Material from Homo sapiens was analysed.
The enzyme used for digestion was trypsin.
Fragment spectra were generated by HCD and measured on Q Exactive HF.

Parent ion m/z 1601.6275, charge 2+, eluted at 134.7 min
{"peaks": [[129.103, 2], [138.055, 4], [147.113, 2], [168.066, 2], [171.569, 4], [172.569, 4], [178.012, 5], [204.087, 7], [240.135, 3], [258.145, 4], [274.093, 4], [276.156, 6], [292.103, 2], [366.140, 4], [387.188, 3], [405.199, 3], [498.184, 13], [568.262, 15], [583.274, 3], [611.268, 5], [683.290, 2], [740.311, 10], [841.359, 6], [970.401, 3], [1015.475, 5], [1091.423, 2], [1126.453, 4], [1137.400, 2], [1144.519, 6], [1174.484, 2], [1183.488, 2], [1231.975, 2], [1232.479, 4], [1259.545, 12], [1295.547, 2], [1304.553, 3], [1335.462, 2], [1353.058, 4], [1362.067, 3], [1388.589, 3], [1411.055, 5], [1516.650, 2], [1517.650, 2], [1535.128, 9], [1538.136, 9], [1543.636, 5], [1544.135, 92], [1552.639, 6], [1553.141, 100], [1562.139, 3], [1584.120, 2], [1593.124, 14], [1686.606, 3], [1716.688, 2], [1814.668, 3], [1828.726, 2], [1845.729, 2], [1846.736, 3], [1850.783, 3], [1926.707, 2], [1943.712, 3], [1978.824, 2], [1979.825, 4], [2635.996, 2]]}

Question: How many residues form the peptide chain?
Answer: Residues: 28.

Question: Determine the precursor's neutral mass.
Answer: Computed: 3201.240 Da. Method: (m/z − 1.00728) × 2.

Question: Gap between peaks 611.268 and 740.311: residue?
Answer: For a gap of 129.043, the match is glutamate (E), with residue mass 129.043.

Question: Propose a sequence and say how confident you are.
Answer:
#1 (-17.03)-QGVDDIEKFEDEGAGFEESS(+79.97)ETGDYEEK (confidence 95%)

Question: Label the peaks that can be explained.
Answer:
* 568.262 = y4
* 1593.124 = prec-NH3^2
* 498.184 = b5
* 1259.545 = b11
* 740.311 = b7
* 1552.639 = prec-H3PO4^2
* 276.156 = y2
* 1144.519 = b10
* 841.359 = y7
* 1015.475 = b9
* 611.268 = b6
* 1979.825 = b18 M+1
* 1232.479 = b22^2 M+1
* 258.145 = y2-H2O
* 1126.453 = y10-H3PO4
* 1388.589 = b12
* 405.199 = y3
* 583.274 = a6
* 1846.736 = y17-H3PO4 M+1
* 1686.606 = y14
* 970.401 = y8
* 387.188 = y3-H2O
* 240.135 = a3
* 1814.668 = y16
* 1943.712 = y17
* 129.103 = y1-H2O
* 1517.650 = b14 M+1
* 1231.975 = b22^2
* 683.290 = y5
* 1978.824 = b18
* 1516.650 = b14
* 1716.688 = y16-H3PO4
* 147.113 = y1
* 1845.729 = y17-H3PO4
* 1137.400 = y9
* 1335.462 = y11-H2O